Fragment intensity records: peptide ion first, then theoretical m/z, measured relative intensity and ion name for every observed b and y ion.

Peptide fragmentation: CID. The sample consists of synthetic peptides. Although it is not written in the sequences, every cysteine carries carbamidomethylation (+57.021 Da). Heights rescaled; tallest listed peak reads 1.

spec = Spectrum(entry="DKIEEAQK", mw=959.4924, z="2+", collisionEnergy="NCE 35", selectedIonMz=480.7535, ms2=[
    (147.113,0.031,"y1"),
    (244.129,0.172,"b2"),
    (275.171,0.015,"y2"),
    (302.650,0.001,"y5^2"),
    (308.153,0.001,"b5^2"),
    (343.671,0.001,"b6^2"),
    (346.208,0.113,"y3"),
    (357.213,0.181,"b3"),
    (359.193,0.005,"y6^2"),
    (407.701,0.002,"b7^2"),
    (423.240,0.647,"y7^2"),
    (475.251,0.089,"y4"),
    (486.256,0.022,"b4"),
    (604.294,0.645,"y5"),
    (615.298,0.058,"b5"),
    (686.336,0.032,"b6"),
    (717.378,1.000,"y6"),
    (814.394,0.090,"b7"),
    (845.473,0.001,"y7")
])

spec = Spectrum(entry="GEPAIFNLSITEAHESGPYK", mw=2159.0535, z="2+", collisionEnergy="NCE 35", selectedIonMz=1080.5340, ms2=[
    (310.176,0.002,"y2"),
    (355.161,0.028,"b4"),
    (407.229,0.027,"y3"),
    (464.250,0.072,"y4"),
    (468.245,0.088,"b5"),
    (551.282,0.155,"y5"),
    (559.759,0.007,"y10^2"),
    (615.314,0.079,"b6"),
    (616.301,0.028,"y11^2"),
    (680.325,0.147,"y6"),
    (716.359,0.014,"y13^2"),
    (729.357,0.051,"b7"),
    (740.875,0.006,"b14^2"),
    (773.381,0.029,"y14^2"),
    (805.396,0.002,"b15^2"),
    (817.384,0.250,"y7"),
    (842.441,0.167,"b8"),
    (846.915,0.322,"y15^2"),
    (848.912,0.009,"b16^2"),
    (877.423,0.005,"b17^2"),
    (888.421,0.346,"y8"),
    (903.457,0.196,"y16^2"),
    (925.950,0.004,"b18^2"),
    (929.473,0.070,"b9"),
    (938.976,0.008,"y17^2"),
    (1007.481,0.133,"b19^2"),
    (1017.464,0.245,"y9"),
    (1042.557,0.094,"b10"),
    (1052.023,0.005,"y19^2"),
    (1118.511,0.832,"y10"),
    (1143.604,0.042,"b11"),
    (1231.595,0.353,"y11"),
    (1272.647,0.045,"b12"),
    (1318.627,1.000,"y12"),
    (1343.684,0.053,"b13"),
    (1431.711,0.299,"y13"),
    (1480.743,0.112,"b14"),
    (1545.754,0.378,"y14"),
    (1609.786,0.132,"b15"),
    (1692.823,0.466,"y15"),
    (1696.818,0.064,"b16"),
    (1753.839,0.044,"b17"),
    (1805.907,0.054,"y16"),
    (1876.944,0.012,"y17"),
    (1973.997,0.006,"y18")
])

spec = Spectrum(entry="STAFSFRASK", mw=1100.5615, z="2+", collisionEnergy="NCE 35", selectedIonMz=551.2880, ms2=[
    (189.087,0.058,"b2"),
    (234.145,0.046,"y2"),
    (260.124,0.078,"b3"),
    (304.679,0.009,"y5^2"),
    (305.182,0.052,"y3"),
    (348.195,0.023,"y6^2"),
    (399.201,0.004,"b7^2"),
    (407.193,0.038,"b4"),
    (421.730,0.304,"y7^2"),
    (434.719,0.008,"b8^2"),
    (457.248,1.000,"y8^2"),
    (461.283,0.095,"y4"),
    (478.235,0.022,"b9^2"),
    (494.225,0.039,"b5"),
    (507.772,0.195,"y9^2"),
    (608.352,0.263,"y5"),
    (641.293,0.008,"b6"),
    (695.383,0.854,"y6"),
    (797.394,0.103,"b7"),
    (842.452,0.523,"y7"),
    (868.431,0.105,"b8"),
    (913.489,0.399,"y8"),
    (955.463,0.209,"b9"),
    (1014.537,0.004,"y9")
])

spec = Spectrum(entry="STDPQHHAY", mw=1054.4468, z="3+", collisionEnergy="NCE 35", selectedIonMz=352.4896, ms2=[
    (182.081,0.166,"y1"),
    (189.087,0.548,"b2"),
    (253.118,0.086,"y2"),
    (264.122,0.038,"y4^2"),
    (304.114,0.293,"b3"),
    (328.151,0.012,"y5^2"),
    (333.646,0.053,"b6^2"),
    (376.677,1.000,"y6^2"),
    (390.177,0.026,"y3"),
    (401.167,0.042,"b4"),
    (402.175,0.017,"b7^2"),
    (434.191,0.862,"y7^2"),
    (437.694,0.416,"b8^2"),
    (527.236,0.047,"y4"),
    (529.225,0.032,"b5"),
    (655.295,0.002,"y5"),
    (666.284,0.007,"b6"),
    (752.347,0.009,"y6"),
    (803.343,0.001,"b7")
])

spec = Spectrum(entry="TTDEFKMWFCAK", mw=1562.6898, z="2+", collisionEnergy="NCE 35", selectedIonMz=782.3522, ms2=[
    (218.150,0.004,"y2"),
    (318.130,0.066,"b3"),
    (378.181,0.205,"y3"),
    (427.192,0.040,"b7^2"),
    (447.172,0.153,"b4"),
    (485.736,0.027,"y7^2"),
    (520.231,0.033,"b8^2"),
    (525.249,0.499,"y4"),
    (559.270,0.183,"y8^2"),
    (594.241,0.159,"b5"),
    (623.791,0.246,"y9^2"),
    (673.781,0.042,"b10^2"),
    (681.305,0.748,"y10^2"),
    (709.299,0.054,"b11^2"),
    (711.328,0.709,"y5"),
    (722.336,0.102,"b6"),
    (731.828,0.276,"y11^2"),
    (842.369,1.000,"y6"),
    (853.376,0.319,"b7"),
    (970.464,0.589,"y7"),
    (1039.455,0.251,"b8"),
    (1117.532,0.464,"y8"),
    (1186.524,0.154,"b9"),
    (1246.575,0.085,"y9"),
    (1346.554,0.117,"b10"),
    (1361.602,0.155,"y10"),
    (1417.592,0.129,"b11")
])

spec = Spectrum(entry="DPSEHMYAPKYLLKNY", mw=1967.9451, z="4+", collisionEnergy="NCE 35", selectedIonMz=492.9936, ms2=[
    (182.081,0.287,"y1"),
    (213.087,0.367,"b2"),
    (269.155,0.076,"y4^2"),
    (283.614,0.061,"b5^2"),
    (296.124,0.195,"y2"),
    (300.119,0.068,"b3"),
    (325.697,0.049,"y5^2"),
    (346.871,0.053,"y8^3"),
    (349.134,0.039,"b6^2"),
    (370.550,0.020,"y9^3"),
    (386.175,0.139,"b10^3"),
    (407.229,0.639,"y6^2"),
    (424.219,0.383,"y3"),
    (429.162,0.131,"b4"),
    (430.666,0.642,"b7^2"),
    (440.529,0.207,"b11^3"),
    (466.184,0.267,"b8^2"),
    (468.585,0.465,"y11^3"),
    (471.276,0.249,"y7^2"),
    (478.224,0.345,"b12^3"),
    (514.271,0.609,"y12^3"),
    (514.711,0.609,"b9^2"),
    (515.918,0.069,"b13^3"),
    (519.803,0.268,"y8^2"),
    (537.303,0.752,"y4"),
    (555.321,0.368,"y9^2"),
    (557.285,0.490,"y13^3"),
    (558.617,0.156,"b14^3"),
    (566.221,1.000,"b5"),
    (578.758,0.213,"b10^2"),
    (596.631,0.419,"b15^3"),
    (618.647,0.896,"y15^3"),
    (636.853,0.789,"y10^2"),
    (650.387,0.361,"y5"),
    (660.290,0.146,"b11^2"),
    (697.261,0.044,"b6"),
    (702.373,0.454,"y11^2"),
    (716.832,0.030,"b12^2"),
    (770.903,0.057,"y12^2"),
    (773.374,0.064,"b13^2"),
    (813.451,0.282,"y6"),
    (835.424,0.024,"y13^2"),
    (837.421,0.091,"b14^2"),
    (860.324,0.075,"b7"),
    (878.940,0.016,"y14^2"),
    (927.466,0.002,"y15^2"),
    (931.361,0.232,"b8"),
    (1028.414,0.008,"b9"),
    (1038.598,0.011,"y8"),
    (1109.635,0.001,"y9")
])

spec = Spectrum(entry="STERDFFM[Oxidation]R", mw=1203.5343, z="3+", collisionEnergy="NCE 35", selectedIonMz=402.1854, ms2=[
    (175.119,0.097,"y1"),
    (189.087,0.132,"b2"),
    (235.115,0.047,"y3^2"),
    (237.619,0.006,"b4^2"),
    (295.132,0.017,"b5^2"),
    (308.649,0.043,"y4^2"),
    (318.130,0.005,"b3"),
    (322.154,0.107,"y2"),
    (366.163,0.030,"y5^2"),
    (368.667,0.072,"b6^2"),
    (442.201,0.019,"b7^2"),
    (444.213,0.090,"y6^2"),
    (469.223,0.205,"y3"),
    (474.231,0.019,"b4"),
    (508.735,1.000,"y7^2"),
    (515.719,0.025,"b8^2"),
    (559.258,0.122,"y8^2"),
    (589.258,0.028,"b5"),
    (616.291,0.068,"y4"),
    (731.318,0.006,"y5"),
    (736.326,0.023,"b6"),
    (883.394,0.001,"b7")
])

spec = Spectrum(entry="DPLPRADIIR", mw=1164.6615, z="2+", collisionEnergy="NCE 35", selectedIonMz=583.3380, ms2=[
    (175.119,0.002,"y1"),
    (213.087,0.001,"b2"),
    (288.203,0.001,"y2"),
    (290.166,0.001,"b5^2"),
    (294.179,0.001,"y5^2"),
    (326.171,0.001,"b3"),
    (383.198,0.001,"b7^2"),
    (401.287,0.023,"y3"),
    (420.756,0.004,"y7^2"),
    (423.224,0.001,"b4"),
    (439.740,0.001,"b8^2"),
    (477.298,0.007,"y8^2"),
    (496.282,0.001,"b9^2"),
    (525.825,1.000,"y9^2"),
    (650.362,0.014,"b6"),
    (743.452,0.001,"y6"),
    (765.389,0.012,"b7"),
    (840.505,0.001,"y7"),
    (878.473,0.001,"b8"),
    (953.589,0.001,"y8"),
    (991.557,0.003,"b9")
])

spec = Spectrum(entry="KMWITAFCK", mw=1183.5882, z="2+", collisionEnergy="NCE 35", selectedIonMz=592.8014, ms2=[
    (260.143,0.083,"b2"),
    (263.128,0.005,"y4^2"),
    (280.157,0.005,"b4^2"),
    (307.143,0.102,"y2"),
    (366.199,0.003,"b6^2"),
    (370.194,0.011,"y6^2"),
    (439.733,0.007,"b7^2"),
    (446.222,0.082,"b3"),
    (454.212,0.121,"y3"),
    (463.234,0.019,"y7^2"),
    (519.749,0.010,"b8^2"),
    (525.249,0.156,"y4"),
    (528.754,0.031,"y8^2"),
    (559.306,0.157,"b4"),
    (626.297,0.429,"y5"),
    (660.354,0.050,"b5"),
    (731.391,0.075,"b6"),
    (739.381,0.372,"y6"),
    (878.459,0.122,"b7"),
    (925.460,1.000,"y7"),
    (1038.490,0.127,"b8"),
    (1056.500,0.877,"y8")
])

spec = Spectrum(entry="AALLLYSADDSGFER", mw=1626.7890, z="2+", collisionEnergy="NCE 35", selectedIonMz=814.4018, ms2=[
    (256.166,0.066,"b3"),
    (304.162,0.024,"y2"),
    (369.250,0.156,"b4"),
    (451.230,0.072,"y3"),
    (482.334,0.288,"b5"),
    (492.207,0.004,"y9^2"),
    (508.251,0.234,"y4"),
    (595.283,0.190,"y5"),
    (630.281,0.032,"y11^2"),
    (645.397,0.498,"b6"),
    (686.823,0.118,"y12^2"),
    (710.310,0.182,"y6"),
    (732.429,0.273,"b7"),
    (743.365,0.058,"y13^2"),
    (803.466,0.172,"b8"),
    (825.337,0.563,"y7"),
    (896.374,0.489,"y8"),
    (918.493,0.135,"b9"),
    (983.406,1.000,"y9"),
    (1033.520,0.130,"b10"),
    (1120.552,0.136,"b11"),
    (1146.470,1.000,"y10"),
    (1177.573,0.035,"b12"),
    (1259.554,0.352,"y11"),
    (1324.642,0.081,"b13"),
    (1372.638,0.049,"y12"),
    (1453.685,0.058,"b14"),
    (1485.722,0.003,"y13")
])